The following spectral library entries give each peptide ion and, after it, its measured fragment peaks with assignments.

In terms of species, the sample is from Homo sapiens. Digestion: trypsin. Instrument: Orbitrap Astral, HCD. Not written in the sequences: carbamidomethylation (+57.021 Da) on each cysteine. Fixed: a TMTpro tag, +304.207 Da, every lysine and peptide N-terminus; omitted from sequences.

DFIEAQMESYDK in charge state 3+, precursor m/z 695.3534
110.071=450
120.081=151 = imm. F
136.075=682 = imm. Y
167.082=100
200.103=377 = internal AQ
223.108=85
230.170=133
244.093=132
261.092=130
288.206=259
305.215=174 = cleaved tag
311.135=84
330.110=106
340.699=174
368.155=91
368.767=85
396.215=112
401.151=154
405.223=465
420.244=181 = b1+
440.744=152
451.319=731 = y1+
506.249=105
541.942=112
542.788=89
547.342=103
566.345=837 = y2+
567.311=907 = b2+
582.322=100
604.363=193
614.310=148
637.691=105
649.585=147
654.698=136
662.377=279 = b3-H2O+
669.317=156
680.392=1000 = b3+
687.459=200
689.679=91 = precursor-NH3+++
690.356=123
705.373=169
714.379=182
728.374=84
729.409=195 = y3+
767.422=220
794.421=178
809.435=828 = b4+
816.436=125 = y4+
843.050=205
880.474=137 = b5+
881.482=249
897.476=107
898.503=126
931.153=196
942.491=88
945.481=111 = y5+
980.183=156
1008.530=430 = b6+
1061.521=98
1116.275=90
1140.570=102
1166.078=92
1460.276=93
1518.678=98
Match confidence: secure

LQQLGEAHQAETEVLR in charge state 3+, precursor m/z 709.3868
110.071=1000 = imm. H
146.081=128
155.092=131
175.119=320 = y1+
181.108=152 = internal AH-CO
183.149=84
187.071=113 = internal GE
209.102=173 = internal AH
230.170=236
257.122=81 = internal QQ
258.107=108 = internal GEA
266.124=200 = internal HQ
271.174=76 = y2-NH3+
273.681=129
323.227=124
326.169=79
337.712=342
370.249=89 = y3-NH3+
395.167=165 = internal GEAH
418.297=357 = b1+
422.765=107
524.764=135
526.625=115
541.780=217 = y9++
542.284=456
546.357=478 = b2+
576.891=104
577.336=91
617.358=293 = y5+
655.362=143 = b9++
673.415=116
674.415=701 = b3+
697.518=100
704.052=129
741.903=102
746.407=230 = y6+
755.396=98 = b11++
773.374=138
787.503=178 = b4+
812.428=98
817.441=510 = y7+
834.780=126
844.515=294 = b5+
855.440=94
867.449=124
870.945=121
877.983=92
882.160=125
927.495=97 = y8-H2O+
927.774=93
928.480=166 = y8-NH3+
933.869=86
945.496=535 = y8+
953.867=91
966.476=93
973.570=378 = b6+
974.507=184
986.010=143
1044.595=316 = b7+
1082.555=418 = y9+
1114.606=83
1322.625=88 = y12-NH3+
1339.651=253 = y12+
1452.735=77 = y13+
Match confidence: secure

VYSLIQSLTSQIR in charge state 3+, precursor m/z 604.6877
110.071=320
120.081=181
136.076=190 = imm. Y
175.118=349 = y1+
198.087=188
216.097=213
305.219=250
375.227=130
404.279=388 = b1+
418.300=131
430.231=146 = internal QSLT
440.783=321
449.773=135
457.754=192 = y8-H2O++
503.292=172 = y4+
507.288=210
511.240=127
512.818=128
516.805=134
567.345=217 = b2+
589.312=230
632.021=170
633.699=127
635.363=155
636.365=428 = b3-H2O+
637.845=185
641.357=182
646.382=147
654.376=825 = b3+
655.415=251
674.449=144
689.778=340
702.447=199
717.431=276
729.735=141
739.463=203 = a4+
749.459=264
767.463=1000 = b4+
771.412=148
784.687=174
786.445=226 = y7-H2O+
787.995=333
804.454=751 = y7+
819.448=186
834.730=401
837.125=143
880.565=242
891.121=246
915.493=330 = y8-NH3+
932.515=431 = y8+
935.924=319
954.461=155
970.009=383
980.158=192
1018.738=339
1022.525=241
1033.072=366
1055.565=170
1070.076=148
1143.570=124
1164.375=218
1195.252=161
1230.633=150
1288.126=132
Match confidence: secure

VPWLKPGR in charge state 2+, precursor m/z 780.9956
110.070=25
112.087=23 = imm. R-NH3
159.077=18
173.149=15
175.119=54 = y1+
230.170=59
232.175=20
233.181=42
284.138=28 = internal PW
304.230=45
305.214=280 = cleaved tag
312.165=32 = y3-NH3+
329.193=132 = y3+
375.287=18
376.288=424 = a1+
388.288=57
403.282=28
404.282=644 = b1+
449.270=14
461.302=20
532.338=15
579.355=92 = y7++
602.900=27
616.903=21 = b5++
659.422=16 = a3+
668.385=17
687.414=49 = b3+
744.466=45 = y4-NH3+
760.464=22
761.497=57 = y4+
772.483=43 = precursor-NH3++
829.529=142 = internal PWLK
874.577=28 = y5+
983.609=23
1001.605=28
1060.655=17 = y6+
1070.682=19
1072.664=26
1077.678=30
1097.679=24
1123.647=15
1139.698=33
1140.686=138 = y7-NH3+
1157.710=1000 = y7+
1232.811=31 = b5+
1233.719=17
1256.787=33
1310.799=16
1328.813=17
1329.815=25
1331.824=67
1381.843=22
1382.830=54
1387.835=27
1388.833=40
1398.868=54
1399.857=348
1400.850=462
1403.869=150
1404.865=185
1405.864=359
1429.864=31
1432.872=20
1433.857=41
Match confidence: secure

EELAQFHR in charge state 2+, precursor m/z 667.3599
110.072=1000 = imm. H
158.092=170 = y1-NH3+
175.118=855 = y1+
209.139=154
228.097=234
230.168=290
233.179=229
253.098=158
278.126=162
285.134=157
291.191=177
305.213=226 = cleaved tag
312.176=312 = y2+
323.225=327
362.689=195
368.227=177
385.257=199
406.266=277 = a1+
414.188=171
417.208=150
434.261=468 = b1+
453.211=224
470.227=158
474.598=314
484.226=180 = internal AQFH
484.740=153
500.069=570
500.787=168
515.245=207
538.890=411
545.768=150
562.270=167
574.827=170
580.358=170
587.305=150 = y4+
620.413=237
649.395=255
652.714=272
658.846=167 = precursor-NH3++
729.338=325
806.479=234
847.484=193 = a5+
875.472=311 = b5+
894.511=152
894.974=159
900.460=288 = y7+
917.497=169
1013.423=165
1022.539=172 = b6+
1104.568=432
1118.554=151
1137.544=159
1155.555=368
1159.566=212
1161.564=223
1171.576=489
1172.574=883
1175.583=617
1176.531=152
1176.599=739
1177.589=755
1178.606=802
1206.609=171
1267.944=183
Match confidence: probable